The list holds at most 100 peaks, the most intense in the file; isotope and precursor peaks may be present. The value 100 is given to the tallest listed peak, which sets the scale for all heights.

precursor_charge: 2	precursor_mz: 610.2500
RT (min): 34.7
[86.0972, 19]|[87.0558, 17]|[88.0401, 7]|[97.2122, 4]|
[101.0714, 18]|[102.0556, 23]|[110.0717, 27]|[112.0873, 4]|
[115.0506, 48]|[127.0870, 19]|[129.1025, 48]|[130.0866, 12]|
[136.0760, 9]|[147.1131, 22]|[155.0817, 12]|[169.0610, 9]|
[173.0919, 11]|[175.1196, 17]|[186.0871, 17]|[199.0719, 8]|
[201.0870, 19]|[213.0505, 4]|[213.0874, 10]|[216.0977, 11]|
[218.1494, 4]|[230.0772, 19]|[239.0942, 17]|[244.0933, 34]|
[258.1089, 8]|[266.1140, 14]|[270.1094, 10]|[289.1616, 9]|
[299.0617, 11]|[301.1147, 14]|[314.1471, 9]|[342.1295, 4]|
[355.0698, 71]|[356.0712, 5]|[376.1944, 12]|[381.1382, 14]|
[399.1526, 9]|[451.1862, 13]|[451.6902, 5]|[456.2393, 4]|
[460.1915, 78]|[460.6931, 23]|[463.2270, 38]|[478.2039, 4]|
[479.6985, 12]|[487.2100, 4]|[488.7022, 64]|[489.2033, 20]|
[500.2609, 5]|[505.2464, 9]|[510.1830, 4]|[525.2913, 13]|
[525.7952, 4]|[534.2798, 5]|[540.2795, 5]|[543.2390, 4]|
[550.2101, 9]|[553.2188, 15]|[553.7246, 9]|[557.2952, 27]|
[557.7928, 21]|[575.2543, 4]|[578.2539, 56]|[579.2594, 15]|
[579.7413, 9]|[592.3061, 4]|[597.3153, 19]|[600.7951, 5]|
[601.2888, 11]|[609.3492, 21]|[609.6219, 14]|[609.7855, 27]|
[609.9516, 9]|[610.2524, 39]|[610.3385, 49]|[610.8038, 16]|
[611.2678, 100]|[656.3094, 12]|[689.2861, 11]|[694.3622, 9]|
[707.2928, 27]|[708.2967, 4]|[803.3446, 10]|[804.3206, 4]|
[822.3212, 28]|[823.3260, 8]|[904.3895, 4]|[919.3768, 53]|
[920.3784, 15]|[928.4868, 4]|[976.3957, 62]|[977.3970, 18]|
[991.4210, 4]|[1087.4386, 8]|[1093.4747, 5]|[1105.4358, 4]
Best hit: (carb)-AEGPDEDSSNR
Confidence in the match: 99%
PTMs: carbamylation on the N-terminus | Chemical formula: C45H70N16O24 | Calculated mass: 1218.4749 Da | Error: +8.7 ppm | Bond coverage: 10 of 10 | Protein match: Protein disulfide-isomerase A4 (PDIA4, P13667) | Location: 24-34 | Protein's organism: Homo sapiens
Peak identities:
175.12  y1
289.16  y2
376.19  y3
463.23  y4
578.25  y5
707.29  y6
822.32  y7
919.38  y8
460.19  y8 2+
976.40  y9
488.70  y9 2+
1105.44  y10
553.22  y10 2+
115.05  b1
244.09  b2
301.11  b3
689.29  y6-H2O
804.32  y7-H2O
451.19  y8-H2O 2+
479.70  y9-H2O 2+
1087.44  y10-H2O
87.06  a1
216.10  a2
127.09  int GP-CO
155.08  int GP
213.09  int PD
270.11  int GPD
342.13  int PDE
399.15  int EGPD
88.04  imm(D)
102.06  imm(E)
112.09  imm(R-NH3)
451.69  y8-H2O 2+ iso1
460.69  y8 2+ iso1
489.20  y9 2+ iso1
553.72  y10 2+ iso1
579.26  y5 iso1
708.30  y6 iso1
823.33  y7 iso1
920.38  y8 iso1
977.40  y9 iso1

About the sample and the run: Species sampled: Homo sapiens. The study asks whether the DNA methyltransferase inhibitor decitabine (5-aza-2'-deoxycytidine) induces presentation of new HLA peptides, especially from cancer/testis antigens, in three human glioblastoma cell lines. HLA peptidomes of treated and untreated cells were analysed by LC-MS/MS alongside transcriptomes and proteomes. Sample details: material: glioblastoma cell line cells. Which fragmentation method? HCD.